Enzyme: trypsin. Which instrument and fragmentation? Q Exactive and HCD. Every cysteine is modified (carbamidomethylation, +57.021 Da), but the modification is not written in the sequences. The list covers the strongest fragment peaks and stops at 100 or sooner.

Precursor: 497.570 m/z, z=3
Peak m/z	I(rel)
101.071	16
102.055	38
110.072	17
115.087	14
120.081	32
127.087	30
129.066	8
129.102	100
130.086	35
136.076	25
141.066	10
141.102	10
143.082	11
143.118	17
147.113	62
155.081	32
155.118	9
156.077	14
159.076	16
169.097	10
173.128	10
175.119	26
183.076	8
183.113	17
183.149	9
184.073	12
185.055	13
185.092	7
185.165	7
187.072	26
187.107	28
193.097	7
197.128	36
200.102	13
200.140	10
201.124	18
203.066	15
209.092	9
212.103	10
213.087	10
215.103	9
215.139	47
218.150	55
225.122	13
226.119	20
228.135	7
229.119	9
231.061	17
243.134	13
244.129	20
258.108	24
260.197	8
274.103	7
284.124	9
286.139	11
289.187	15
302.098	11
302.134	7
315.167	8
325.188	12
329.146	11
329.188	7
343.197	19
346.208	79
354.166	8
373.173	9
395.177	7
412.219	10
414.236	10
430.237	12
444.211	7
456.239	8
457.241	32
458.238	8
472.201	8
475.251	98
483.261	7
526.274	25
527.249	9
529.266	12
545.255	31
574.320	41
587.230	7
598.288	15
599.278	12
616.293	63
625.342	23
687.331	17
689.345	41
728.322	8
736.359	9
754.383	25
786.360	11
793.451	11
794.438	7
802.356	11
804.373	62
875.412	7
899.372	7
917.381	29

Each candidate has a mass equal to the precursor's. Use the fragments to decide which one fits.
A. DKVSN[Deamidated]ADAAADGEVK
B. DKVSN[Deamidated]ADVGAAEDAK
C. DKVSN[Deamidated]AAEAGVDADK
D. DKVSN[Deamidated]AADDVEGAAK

The answer is D. In terms of matched b and y ions, the counts are 9 for A, 9 for B, 10 for C and 16 for D.

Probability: 99%
Peak labels: 147.113 = y1; 218.150 = y2; 289.187 = y3; 346.208 = y4; 475.251 = y5; 574.320 = y6; 689.345 = y7; 804.373 = y8; 875.412 = y9; 244.129 = b2; 343.197 = b3; 545.255 = b5; 616.293 = b6; 687.331 = b7; 802.356 = b8; 917.381 = b9; 129.102 = y1-H2O; 130.086 = y1-NH3; 200.140 = y2-H2O; 201.124 = y2-NH3; 457.241 = y5-H2O; 786.360 = y8-H2O; 226.119 = b2-H2O; 325.188 = b3-H2O; 412.219 = b4-H2O; 527.249 = b5-H2O; 598.288 = b6-H2O; 899.372 = b9-H2O; 101.071 = int(GA-CO); 115.087 = int(AA-CO); 129.066 = int(GA); 143.082 = int(AA); 159.076 = int(N[Deamidated]A-CO); 169.097 = int(VS-H2O); 185.055 = int(SN[Deamidated]-H2O); 187.072 = int(N[Deamidated]A); 187.107 = int(VS); 200.102 = int(GAA); 203.066 = int(SN[Deamidated]); 215.103 = int(DV); 229.119 = int(VE); 231.061 = int(DD); 258.108 = int(N[Deamidated]AA); 274.103 = int(SN[Deamidated]A); 284.124 = int(VSN[Deamidated]-H2O); 286.139 = int(VEG); 302.098 = int(ADD); 302.134 = int(VSN[Deamidated]); 329.146 = int(EGAA); 373.173 = int(VSN[Deamidated]A); 102.055 = immonium E